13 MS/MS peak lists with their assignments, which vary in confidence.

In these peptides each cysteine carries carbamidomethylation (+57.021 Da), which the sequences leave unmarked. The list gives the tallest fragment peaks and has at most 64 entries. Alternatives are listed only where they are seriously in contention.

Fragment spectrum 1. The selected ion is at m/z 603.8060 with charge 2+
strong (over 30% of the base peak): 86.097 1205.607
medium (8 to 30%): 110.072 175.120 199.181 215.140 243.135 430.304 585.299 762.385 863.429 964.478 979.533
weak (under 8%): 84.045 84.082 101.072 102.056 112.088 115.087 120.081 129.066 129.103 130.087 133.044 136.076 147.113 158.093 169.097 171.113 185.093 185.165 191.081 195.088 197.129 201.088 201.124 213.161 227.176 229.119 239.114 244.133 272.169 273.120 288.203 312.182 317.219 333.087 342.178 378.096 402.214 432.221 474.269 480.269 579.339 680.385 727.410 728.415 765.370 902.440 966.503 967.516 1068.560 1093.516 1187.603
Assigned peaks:
147.113	y1 +K
317.219	y3 +GI
430.304	y4 +I
762.385	y7 +CGD
863.429	y8 +T
432.221	y8^2+
964.478	y9 +T
1093.516	y10 +E
243.135	b2 +LE
129.103	y1-H2O
130.087	y1-NH3
215.140	a2
333.087	int(CGD)
84.045	immonium E-H2O
84.082	immonium K-NH3
86.097	immonium L/I
102.056	immonium E
133.044	immonium C(cam)
ID: LETTCGDIGIK 0.99
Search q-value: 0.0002
Order not fixed by the main ion series: C5-D7, G9-I10

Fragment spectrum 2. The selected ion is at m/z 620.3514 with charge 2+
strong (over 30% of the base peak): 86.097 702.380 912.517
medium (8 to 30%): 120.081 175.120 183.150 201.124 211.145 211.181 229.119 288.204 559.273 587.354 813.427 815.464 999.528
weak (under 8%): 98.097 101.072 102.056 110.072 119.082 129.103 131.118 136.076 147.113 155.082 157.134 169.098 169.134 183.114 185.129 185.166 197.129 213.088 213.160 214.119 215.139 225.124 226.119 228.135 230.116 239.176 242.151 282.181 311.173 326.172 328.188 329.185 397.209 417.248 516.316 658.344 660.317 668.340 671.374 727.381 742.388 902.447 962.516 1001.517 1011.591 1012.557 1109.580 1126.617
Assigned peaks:
175.120	y1 +R
288.204	y2 +L
417.248	y3 +E
516.316	y4 +V
587.354	y5 +A
702.380	y6 +D
815.464	y7 +L
912.517	y8 +P
1011.591	y9 +V
1126.617	y10 +D
229.119	b2 +LD
328.188	b3 +V
1109.580	y10-NH3
201.124	a2
169.134	int(VP-CO)
183.150	int(PL-CO)
197.129	int(VP)
211.145	int(PL)
326.172	int(PLD)
397.209	int(PLDA)
86.097	immonium L/I
102.056	immonium E
ID: LDVPLDAVELR 0.99
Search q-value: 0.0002
Order not fixed by the main ion series: none

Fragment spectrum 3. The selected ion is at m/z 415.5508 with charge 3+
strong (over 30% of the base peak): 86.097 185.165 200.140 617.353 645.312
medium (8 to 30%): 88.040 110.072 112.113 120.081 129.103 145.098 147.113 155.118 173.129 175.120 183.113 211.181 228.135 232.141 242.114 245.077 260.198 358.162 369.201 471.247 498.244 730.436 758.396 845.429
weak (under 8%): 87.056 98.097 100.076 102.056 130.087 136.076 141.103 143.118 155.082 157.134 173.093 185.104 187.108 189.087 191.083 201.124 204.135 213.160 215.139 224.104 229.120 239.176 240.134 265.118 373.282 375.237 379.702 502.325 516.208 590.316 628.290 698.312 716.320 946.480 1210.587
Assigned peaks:
175.120	y1 +R
232.141	y2 +G
369.201	y3 +H
185.104	y3^2+
498.244	y4 +E
645.312	y5 +F
758.396	y6 +L
379.702	y6^2+
845.429	y7 +S
946.480	y8 +T
228.135	b2 +NL
628.290	y5-NH3
87.056	a1
200.140	a2
145.098	int(AT-CO)
155.082	int(AT-H2O)
173.093	int(AT)
173.129	int(SL-CO)
183.113	int(SL-H2O)
189.087	int(TS)
201.124	int(SL)
86.097	immonium L/I
102.056	immonium E
110.072	immonium H
120.081	immonium F
ID: NLATSLFEHGR 0.99
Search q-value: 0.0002
Order not fixed by the main ion series: N1-L2

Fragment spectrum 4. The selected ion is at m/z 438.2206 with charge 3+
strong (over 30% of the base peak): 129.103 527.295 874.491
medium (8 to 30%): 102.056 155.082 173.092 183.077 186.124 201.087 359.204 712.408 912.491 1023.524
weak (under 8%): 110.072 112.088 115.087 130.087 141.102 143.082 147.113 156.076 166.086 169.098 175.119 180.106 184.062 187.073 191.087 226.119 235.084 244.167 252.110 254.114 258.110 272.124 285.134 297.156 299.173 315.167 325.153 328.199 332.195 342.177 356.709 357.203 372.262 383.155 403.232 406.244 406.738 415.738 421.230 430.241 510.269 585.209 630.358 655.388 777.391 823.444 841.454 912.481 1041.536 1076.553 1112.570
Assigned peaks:
175.119	y1 +R
359.204	y3 +PS
180.106	y3^2+
430.241	y4 +A
527.295	y5 +P
655.388	y6 +K
328.199	y6^2+
712.408	y7 +G
356.709	y7^2+
841.454	y8 +E
421.230	y8^2+
912.491	y9 +A
1041.536	y10 +E
1112.570	y11 +A
201.087	b2 +EA
272.124	b3 +A
342.177	y3-NH3
510.269	y5-NH3
823.444	y8-H2O
1023.524	y10-H2O
183.077	b2-H2O
254.114	b3-H2O
383.155	b4-H2O
102.056	a1
173.092	a2
115.087	int(AA-CO)
141.102	int(PA-CO)
143.082	int(AA)
169.098	int(PA)
186.124	int(GK)
187.073	int(EG)
258.110	int(AEG)
297.156	int(EGK-H2O)
315.167	int(EGK)
112.088	immonium R-NH3
ID: EAAEAEGKPAPSR 0.99
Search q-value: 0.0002
Order not fixed by the main ion series: E1-A2, P11-S12

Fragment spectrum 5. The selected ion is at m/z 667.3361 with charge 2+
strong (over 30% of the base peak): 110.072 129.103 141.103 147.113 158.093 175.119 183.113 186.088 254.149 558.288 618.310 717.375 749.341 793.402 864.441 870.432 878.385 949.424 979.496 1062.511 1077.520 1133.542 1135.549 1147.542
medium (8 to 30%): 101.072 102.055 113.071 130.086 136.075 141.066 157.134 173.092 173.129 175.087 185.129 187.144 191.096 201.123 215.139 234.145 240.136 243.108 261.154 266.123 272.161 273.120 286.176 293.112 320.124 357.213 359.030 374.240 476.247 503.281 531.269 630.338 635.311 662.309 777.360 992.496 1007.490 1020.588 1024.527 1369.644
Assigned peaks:
175.119	y1 +R
476.247	y4 +SVD
662.309	y6 +GE
749.341	y7 +S
878.385	y8 +E
949.424	y9 +A
1062.511	y10 +L
1133.542	y11 +A
201.123	b2 +VT
272.161	b3 +A
158.093	y1-NH3
273.120	y2-NH3
183.113	b2-H2O
254.149	b3-H2O
173.129	a2
286.176	int(TAL)
357.213	int(TALA)
102.055	immonium E
ID: VTALAESGESVDR 0.99
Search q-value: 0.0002
Order not fixed by the main ion series: V1-T2, G8-E9, S10-D12

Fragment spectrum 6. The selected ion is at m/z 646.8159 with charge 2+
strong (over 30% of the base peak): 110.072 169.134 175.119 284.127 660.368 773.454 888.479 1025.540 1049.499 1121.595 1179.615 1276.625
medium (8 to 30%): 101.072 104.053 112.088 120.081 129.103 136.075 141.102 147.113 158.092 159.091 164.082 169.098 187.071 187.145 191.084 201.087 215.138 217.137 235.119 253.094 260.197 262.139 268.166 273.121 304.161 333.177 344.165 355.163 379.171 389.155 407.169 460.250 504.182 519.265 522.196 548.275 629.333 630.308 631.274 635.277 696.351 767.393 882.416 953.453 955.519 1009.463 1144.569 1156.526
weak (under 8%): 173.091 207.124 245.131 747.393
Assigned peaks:
175.119	y1 +R
548.275	y6
1049.499	y11
158.092	y1-NH3
112.088	immonium R-NH3
120.081	immonium F
ID: SGVPADAFTGGTGR 0.60

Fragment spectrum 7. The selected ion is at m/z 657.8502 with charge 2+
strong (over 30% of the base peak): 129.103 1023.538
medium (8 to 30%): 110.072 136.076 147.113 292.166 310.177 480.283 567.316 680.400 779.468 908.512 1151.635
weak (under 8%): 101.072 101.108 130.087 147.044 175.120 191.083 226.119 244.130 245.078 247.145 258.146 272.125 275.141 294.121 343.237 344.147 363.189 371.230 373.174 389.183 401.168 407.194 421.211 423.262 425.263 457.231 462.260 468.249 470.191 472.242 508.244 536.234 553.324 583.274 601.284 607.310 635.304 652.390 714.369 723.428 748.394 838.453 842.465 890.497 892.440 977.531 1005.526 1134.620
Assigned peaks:
147.113	y1 +K
310.177	y2 +Y
423.262	y3 +L
480.283	y4 +G
567.316	y5 +S
680.400	y6 +I
779.468	y7 +V
908.512	y8 +E
1023.538	y9 +D
1151.635	y10 +K
292.166	b2 +YK
407.194	b3 +D
536.234	b4 +E
635.304	b5 +V
748.394	b6 +I
892.440	b8 +SG
1005.526	b9 +L
129.103	y1-H2O
130.087	y1-NH3
890.497	y8-H2O
275.141	b2-NH3
389.183	b3-H2O
508.244	a4
607.310	a5
977.531	a9
244.130	int(KD)
245.078	int(DE)
258.146	int(ISG)
344.147	int(DEV)
371.230	int(ISGL)
373.174	int(KDE)
421.211	int(SGLY)
457.231	int(DEVI)
472.242	int(KDEV)
101.108	immonium K
136.076	immonium Y
ID: YKDEVISGLYK 0.99
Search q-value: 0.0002
Order not fixed by the main ion series: none

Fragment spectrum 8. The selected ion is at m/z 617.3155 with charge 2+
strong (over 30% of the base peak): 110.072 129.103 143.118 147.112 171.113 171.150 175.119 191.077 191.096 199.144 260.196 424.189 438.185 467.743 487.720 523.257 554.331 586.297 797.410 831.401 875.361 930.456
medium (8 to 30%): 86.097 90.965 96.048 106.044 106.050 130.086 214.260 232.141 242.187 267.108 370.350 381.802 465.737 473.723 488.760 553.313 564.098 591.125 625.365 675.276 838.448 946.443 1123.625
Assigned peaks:
147.112	y1 +K
260.196	y2 +L
625.365	y5 +EHV
797.410	y7 +GD
467.743	y8^2+ +H
171.113	b2 +AV
875.361	b8
438.185	b8^2+
487.720	b9^2+ +V
129.103	y1-H2O
130.086	y1-NH3
242.187	y2-H2O
523.257	y9-H2O^2+
143.118	a2
267.108	int(EH)
86.097	immonium L/I
110.072	immonium H
ID: AVEHGDEHVLK 0.99
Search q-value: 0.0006
Order not fixed by the main ion series: A1-V2, G5-D6, E7-H8

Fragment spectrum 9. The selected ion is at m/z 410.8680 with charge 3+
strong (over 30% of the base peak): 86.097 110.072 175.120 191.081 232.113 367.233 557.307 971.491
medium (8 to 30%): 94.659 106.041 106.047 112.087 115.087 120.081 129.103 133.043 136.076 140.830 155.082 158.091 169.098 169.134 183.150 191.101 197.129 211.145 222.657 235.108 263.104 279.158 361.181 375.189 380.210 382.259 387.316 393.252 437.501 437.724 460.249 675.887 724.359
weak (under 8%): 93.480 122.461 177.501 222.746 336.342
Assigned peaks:
175.120	y1 +R
222.657	y3^2+ +LR
380.210	y6^2+ +AED
437.724	y7^2+ +D
971.491	y8 +P
158.091	y1-NH3
133.043	a1
232.113	a2
86.097	immonium L/I
112.087	immonium R-NH3
ID: CVPDAEDLRR 0.98
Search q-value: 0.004
Order not fixed by the main ion series: C1-V2, A5-D7, L8-R9

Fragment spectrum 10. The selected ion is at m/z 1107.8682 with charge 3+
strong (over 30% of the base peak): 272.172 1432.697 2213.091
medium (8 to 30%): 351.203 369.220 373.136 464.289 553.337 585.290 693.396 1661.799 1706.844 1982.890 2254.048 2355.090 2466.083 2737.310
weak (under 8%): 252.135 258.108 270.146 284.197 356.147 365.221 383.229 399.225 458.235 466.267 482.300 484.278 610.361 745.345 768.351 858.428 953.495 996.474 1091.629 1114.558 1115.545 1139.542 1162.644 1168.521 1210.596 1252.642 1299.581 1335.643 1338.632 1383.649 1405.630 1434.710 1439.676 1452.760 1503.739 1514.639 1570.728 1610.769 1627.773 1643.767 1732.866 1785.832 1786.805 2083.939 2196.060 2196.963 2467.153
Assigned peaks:
272.172	y2 +PR
458.235	y4 +AD
745.345	y7 +TAD
858.428	y8 +L
1139.542	y11 +SGH
1210.596	y12 +A
1338.632	y14 +GA
1439.676	y15 +T
1570.728	y16 +M
1785.832	y19 +GSA
2254.048	y23
2355.090	y24 +T
2737.310	y28
284.197	b3 +LVA
399.225	b4 +D
585.290	b6 +AD
1432.697	b30^2+
252.135	int(PAT-H2O)
258.108	int(ADA)
270.146	int(PAT)
356.147	int(PEE)
373.136	int(ADAD)
383.229	int(PATI)
484.278	int(PATIT)
ID: LVADADPATITPEELGSAMTGAASGHLTADADPR 0.90
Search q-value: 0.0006
Order not fixed by the main ion series: L1-A3, A5-D6, P7-I10, P12-L15, G16-A18, G21-A22, S24-H26, T28-D30, A31-D32, P33-R34

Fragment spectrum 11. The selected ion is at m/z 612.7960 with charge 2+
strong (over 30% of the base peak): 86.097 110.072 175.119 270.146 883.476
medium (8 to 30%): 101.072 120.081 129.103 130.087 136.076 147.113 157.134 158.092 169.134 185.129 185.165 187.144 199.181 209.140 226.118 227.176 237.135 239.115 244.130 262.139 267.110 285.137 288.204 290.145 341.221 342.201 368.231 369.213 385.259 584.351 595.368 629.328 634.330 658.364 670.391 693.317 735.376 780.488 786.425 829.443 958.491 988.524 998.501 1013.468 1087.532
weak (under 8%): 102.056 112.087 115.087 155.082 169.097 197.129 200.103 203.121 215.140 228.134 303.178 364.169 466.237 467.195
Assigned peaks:
175.119	y1 +R
290.145	y2 +D
629.328	y5 +PLE
829.443	y7 +SL
958.491	y8 +E
1087.532	y9 +E
267.110	b2 +HE
693.317	b6
158.092	y1-NH3
239.115	a2
86.097	immonium L/I
102.056	immonium E
110.072	immonium H
112.087	immonium R-NH3
ID: HEESLPLEDR 0.99
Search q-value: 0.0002
Order not fixed by the main ion series: S4-L5, L7-E8

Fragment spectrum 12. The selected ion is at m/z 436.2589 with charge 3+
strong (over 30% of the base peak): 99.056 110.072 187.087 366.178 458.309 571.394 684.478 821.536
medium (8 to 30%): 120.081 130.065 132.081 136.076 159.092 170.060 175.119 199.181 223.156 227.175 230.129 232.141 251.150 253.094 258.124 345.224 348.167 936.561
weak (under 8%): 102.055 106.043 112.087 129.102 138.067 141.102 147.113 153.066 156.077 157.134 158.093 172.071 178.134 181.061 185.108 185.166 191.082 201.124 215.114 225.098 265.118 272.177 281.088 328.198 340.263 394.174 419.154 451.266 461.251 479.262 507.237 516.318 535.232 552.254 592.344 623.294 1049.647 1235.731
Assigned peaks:
175.119	y1 +R
232.141	y2 +G
345.224	y3 +I
458.309	y4 +I
571.394	y5 +I
684.478	y6 +I
821.536	y7 +H
936.561	y8 +D
1049.647	y9 +L
1235.731	y10 +W
258.124	b2 +AW
623.294	b5 +LDH
158.093	y1-NH3
215.114	y2-NH3
328.198	y3-NH3
516.318	y9-H2O^2+
230.129	a2
199.181	int(II-CO)
223.156	int(HI-CO)
225.098	int(DH-CO)
227.175	int(II)
251.150	int(HI)
253.094	int(DH)
340.263	int(III)
366.178	int(LDH)
479.262	int(LDHI)
552.254	int(WLDH)
110.072	immonium H
112.087	immonium R-NH3
159.092	immonium W
ID: AWLDHIIIIGR 0.99
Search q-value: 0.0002
Order not fixed by the main ion series: none

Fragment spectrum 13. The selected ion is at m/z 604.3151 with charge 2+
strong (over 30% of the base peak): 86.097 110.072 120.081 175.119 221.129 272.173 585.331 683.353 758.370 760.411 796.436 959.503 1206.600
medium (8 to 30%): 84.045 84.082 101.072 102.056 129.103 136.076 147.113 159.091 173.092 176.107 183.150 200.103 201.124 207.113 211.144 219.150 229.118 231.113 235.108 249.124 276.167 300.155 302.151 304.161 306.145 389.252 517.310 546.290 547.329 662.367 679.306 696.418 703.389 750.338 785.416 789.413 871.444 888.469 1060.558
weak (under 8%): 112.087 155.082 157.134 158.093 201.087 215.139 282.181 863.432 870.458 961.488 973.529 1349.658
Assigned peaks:
175.119	y1 +R
276.167	y2 +T
389.252	y3 +L
517.310	y4 +Q
703.389	y5 +W
760.411	y6 +G
888.469	y7 +Q
959.503	y8 +A
1060.558	y9 +T
249.124	b2 +FT
158.093	y1-NH3
870.458	y7-H2O
871.444	y7-NH3
231.113	b2-H2O
302.151	b3-H2O
221.129	a2
84.045	immonium Q-NH3
86.097	immonium L/I
101.072	immonium Q
112.087	immonium R-NH3
120.081	immonium F
159.091	immonium W
ID: FTAQGWQLTR 0.99
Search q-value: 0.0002
Order not fixed by the main ion series: none

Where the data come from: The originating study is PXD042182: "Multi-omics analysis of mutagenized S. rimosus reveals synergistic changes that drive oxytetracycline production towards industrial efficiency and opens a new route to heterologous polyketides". Biological source: Streptomyces rimosus subsp. rimosus. Glass-bead lysis in ammonium bicarbonate, trifluoroethanol, DTT/iodoacetamide, trypsin digestion, SepPak cleanup; nanoLC C18 67 min gradient on Q Exactive Plus, data-dependent top 10 HCD; MaxQuant label-free quantification. Enzymatic digestion was performed using trypsin. Charge deconvolution was applied to those fragments whose charge was readable.